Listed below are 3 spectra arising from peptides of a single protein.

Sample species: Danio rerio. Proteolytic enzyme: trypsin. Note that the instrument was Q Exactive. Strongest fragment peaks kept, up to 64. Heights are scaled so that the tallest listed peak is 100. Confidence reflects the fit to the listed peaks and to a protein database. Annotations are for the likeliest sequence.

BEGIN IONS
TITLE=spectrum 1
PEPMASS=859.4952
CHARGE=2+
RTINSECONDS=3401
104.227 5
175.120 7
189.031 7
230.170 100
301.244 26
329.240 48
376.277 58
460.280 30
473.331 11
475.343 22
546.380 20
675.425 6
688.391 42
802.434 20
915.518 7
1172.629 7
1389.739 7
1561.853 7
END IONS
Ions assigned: 376.277 -> y1 +K[TMT6plex], 475.343 -> y2 +V, 546.380 -> y3 +A, 675.425 -> y4 +E, 329.240 -> b1 +[TMT6plex]-V, 460.280 -> b2 +M, 688.391 -> b4 +ID, 802.434 -> b5 +N, 915.518 -> b6 +L, 1172.629 -> b8 +QE, 301.244 -> a1, 230.170 -> whole tag
First choice: [TMT6plex]-VMIDNLQEAVK[TMT6plex]
How sure: 0.99
Runners-up: none

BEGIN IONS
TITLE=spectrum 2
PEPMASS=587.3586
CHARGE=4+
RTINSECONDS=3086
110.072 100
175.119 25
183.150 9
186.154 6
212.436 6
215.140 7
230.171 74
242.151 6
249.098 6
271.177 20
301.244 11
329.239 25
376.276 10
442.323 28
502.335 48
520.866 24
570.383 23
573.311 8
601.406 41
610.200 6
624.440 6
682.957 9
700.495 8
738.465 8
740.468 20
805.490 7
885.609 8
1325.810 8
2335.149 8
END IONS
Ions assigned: 175.119 -> y1 +R, 502.335 -> y4 +TII, 601.406 -> y5 +V, 738.465 -> y6 +H, 329.239 -> b1 +[TMT6plex]-V, 442.323 -> b2 +L, 570.383 -> b3 +Q, 520.866 -> b5++ +LK[TMT6plex], 682.957 -> b8++ +PIN, 740.468 -> b9++ +D, 271.177 -> y2-NH3, 301.244 -> a1, 215.140 -> int TI, 242.151 -> int LQ, 110.072 -> immonium H, 230.171 -> whole tag
First choice: [TMT6plex]-VLQLK[TMT6plex]PINDEHVTIIR
How sure: 0.99
Runners-up: none

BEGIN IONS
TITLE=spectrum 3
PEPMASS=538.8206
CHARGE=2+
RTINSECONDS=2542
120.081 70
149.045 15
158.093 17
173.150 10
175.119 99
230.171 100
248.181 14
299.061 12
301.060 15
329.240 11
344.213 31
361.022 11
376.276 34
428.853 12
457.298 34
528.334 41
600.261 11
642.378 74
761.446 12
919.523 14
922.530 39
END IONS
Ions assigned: 175.119 -> y1 +R, 344.213 -> b1 +[TMT6plex]-N, 457.298 -> b2 +L, 528.334 -> b3 +A, 642.378 -> b4 +N, 158.093 -> y1-NH3, 120.081 -> immonium F, 230.171 -> whole tag
First choice: [TMT6plex]-NLANFIR
How sure: 0.98
Runners-up: none

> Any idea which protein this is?
Carboxypeptidase B (cpb1, F1QJN9).

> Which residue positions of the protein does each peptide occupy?
VLQLKPINDEHVTIIR (25-40), VMIDNLQEAVK (90-100), NLANFIR (284-290).

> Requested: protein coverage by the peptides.
34 of 416 residues covered (8%).